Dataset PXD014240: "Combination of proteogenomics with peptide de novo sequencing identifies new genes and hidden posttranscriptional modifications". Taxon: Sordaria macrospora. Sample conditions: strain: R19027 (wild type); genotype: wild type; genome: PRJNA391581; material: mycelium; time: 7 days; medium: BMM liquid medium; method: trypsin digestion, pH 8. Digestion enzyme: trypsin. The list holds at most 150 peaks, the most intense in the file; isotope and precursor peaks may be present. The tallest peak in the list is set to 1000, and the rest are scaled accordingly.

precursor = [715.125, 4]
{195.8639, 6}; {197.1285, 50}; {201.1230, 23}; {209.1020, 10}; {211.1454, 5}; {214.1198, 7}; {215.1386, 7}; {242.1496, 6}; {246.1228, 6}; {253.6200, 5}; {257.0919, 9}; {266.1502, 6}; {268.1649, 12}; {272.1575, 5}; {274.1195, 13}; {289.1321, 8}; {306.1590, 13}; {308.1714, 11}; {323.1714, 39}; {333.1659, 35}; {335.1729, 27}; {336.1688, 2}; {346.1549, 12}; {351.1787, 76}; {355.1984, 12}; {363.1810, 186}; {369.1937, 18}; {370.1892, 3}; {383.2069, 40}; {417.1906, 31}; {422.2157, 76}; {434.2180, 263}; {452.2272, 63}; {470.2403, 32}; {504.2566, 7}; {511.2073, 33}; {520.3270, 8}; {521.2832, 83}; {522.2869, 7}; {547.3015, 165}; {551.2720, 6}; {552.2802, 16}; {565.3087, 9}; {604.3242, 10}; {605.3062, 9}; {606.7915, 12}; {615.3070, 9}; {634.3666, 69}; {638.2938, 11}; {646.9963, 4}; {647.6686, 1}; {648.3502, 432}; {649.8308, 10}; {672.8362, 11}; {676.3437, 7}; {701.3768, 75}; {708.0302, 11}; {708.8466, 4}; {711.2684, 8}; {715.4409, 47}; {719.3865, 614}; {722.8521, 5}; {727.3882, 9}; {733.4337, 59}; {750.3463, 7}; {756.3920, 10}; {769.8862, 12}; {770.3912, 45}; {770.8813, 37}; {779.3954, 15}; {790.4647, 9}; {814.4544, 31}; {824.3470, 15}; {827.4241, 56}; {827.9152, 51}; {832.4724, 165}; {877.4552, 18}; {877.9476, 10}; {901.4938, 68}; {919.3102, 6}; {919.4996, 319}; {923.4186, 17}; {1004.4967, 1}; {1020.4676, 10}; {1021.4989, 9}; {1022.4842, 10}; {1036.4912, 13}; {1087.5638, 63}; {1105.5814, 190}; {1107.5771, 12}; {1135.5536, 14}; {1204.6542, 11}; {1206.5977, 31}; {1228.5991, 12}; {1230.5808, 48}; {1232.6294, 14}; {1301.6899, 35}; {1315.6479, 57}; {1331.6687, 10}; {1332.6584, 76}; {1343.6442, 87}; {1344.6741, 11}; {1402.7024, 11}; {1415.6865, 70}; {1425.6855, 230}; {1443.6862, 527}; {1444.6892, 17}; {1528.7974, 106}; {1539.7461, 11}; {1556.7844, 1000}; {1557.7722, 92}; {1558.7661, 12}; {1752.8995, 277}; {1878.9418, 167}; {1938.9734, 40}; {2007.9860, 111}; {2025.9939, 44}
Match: NVHAVIVGEHGDSQLPVWSLATIAGMR
Confidence: 0.99
Next best: none in contention
Cleavages seen: 22 of 26 | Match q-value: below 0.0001 | Protein match: L-lactate dehydrogenase (SMACR_01412, A0A8S8ZVU1) | Residues: 176-202
Explained peaks:
197.1285,internal PV
201.1230,internal SL
209.1020,y4-NH3++
211.1454,internal LP
214.1198,b2
215.1386,internal TI
242.1496,internal QL
246.1228,internal WS-CO
274.1195,internal WS
289.1321,y2-NH3
306.1590,y2
308.1714,internal VHA
333.1659,b3-H2O
346.1549,y3-NH3
351.1787,b3
363.1810,y3
383.2069,internal PVW
417.1906,y4-NH3
422.2157,b4
434.2180,y4
470.2403,internal PVWS
504.2566,b5-NH3
521.2832,b5
522.2869,b5 isotope
547.3015,y5
634.3666,b6
646.9963,b18+++
648.3502,y6
701.3768,y7-H2O
719.3865,y7
733.4337,b7
769.8862,b15-H2O++
770.3912,b15-NH3++
790.4647,b8
814.4544,y8-H2O
827.4241,b16++
832.4724,y8
901.4938,b9-H2O
919.4996,b9
1004.4967,b19-H2O++
1087.5638,y10-H2O
1105.5814,y10
1204.6542,y11
1228.5991,b12
1301.6899,y12
1315.6479,b13
1425.6855,b14-H2O
1443.6862,b14
1444.6892,b14 isotope
1539.7461,b15-NH3
1556.7844,b15
1752.8995,b17
1938.9734,b18
2007.9860,b19-H2O
2025.9939,b19